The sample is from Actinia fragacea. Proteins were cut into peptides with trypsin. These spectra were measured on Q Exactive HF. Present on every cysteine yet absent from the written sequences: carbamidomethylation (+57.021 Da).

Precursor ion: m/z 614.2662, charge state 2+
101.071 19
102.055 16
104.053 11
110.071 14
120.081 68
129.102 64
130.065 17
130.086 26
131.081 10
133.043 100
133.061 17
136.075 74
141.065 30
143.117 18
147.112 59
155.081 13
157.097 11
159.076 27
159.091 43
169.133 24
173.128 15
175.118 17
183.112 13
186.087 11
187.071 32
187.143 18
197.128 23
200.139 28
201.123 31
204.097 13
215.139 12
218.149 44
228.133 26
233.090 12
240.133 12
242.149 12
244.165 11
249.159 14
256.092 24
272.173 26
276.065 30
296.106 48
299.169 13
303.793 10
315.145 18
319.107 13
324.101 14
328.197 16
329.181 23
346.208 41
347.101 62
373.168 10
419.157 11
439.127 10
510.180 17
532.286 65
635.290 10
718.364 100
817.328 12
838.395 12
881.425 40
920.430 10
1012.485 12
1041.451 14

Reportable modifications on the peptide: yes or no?
No reportable modification.

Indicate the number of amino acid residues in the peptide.
A total of 9 residues.

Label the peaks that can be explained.
| m/z | ion |
|---|---|
| 147.112 | y1+ |
| 218.149 | y2+ |
| 346.208 | y3+ |
| 532.286 | y4+ |
| 718.364 | y5+ |
| 881.425 | y6+ |
| 1041.451 | y7+ |
| 187.071 | b2+ |
| 347.101 | b3+ |
| 129.102 | y1-H2O+ |
| 130.086 | y1-NH3+ |
| 200.139 | y2-H2O+ |
| 201.123 | y2-NH3+ |
| 328.197 | y3-H2O+ |
| 329.181 | y3-NH3+ |
| 159.076 | a2+ |
| 319.107 | a3+ |
| 276.065 | DC internal |
| 296.106 | CY-CO internal |
| 315.145 | WQ internal |
| 324.101 | CY internal |
| 439.127 | DCY internal |
| 510.180 | CYW internal |
| 101.071 | imm Q |
| 133.043 | imm C(cam) |
| 136.075 | imm Y |
| 159.091 | imm W |

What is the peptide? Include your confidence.
ADCYWWQAK [0.99]

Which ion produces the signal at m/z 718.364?
Ion y5+ is the peak at m/z 718.364: the last 5 residues (WWQAK), charge 1+.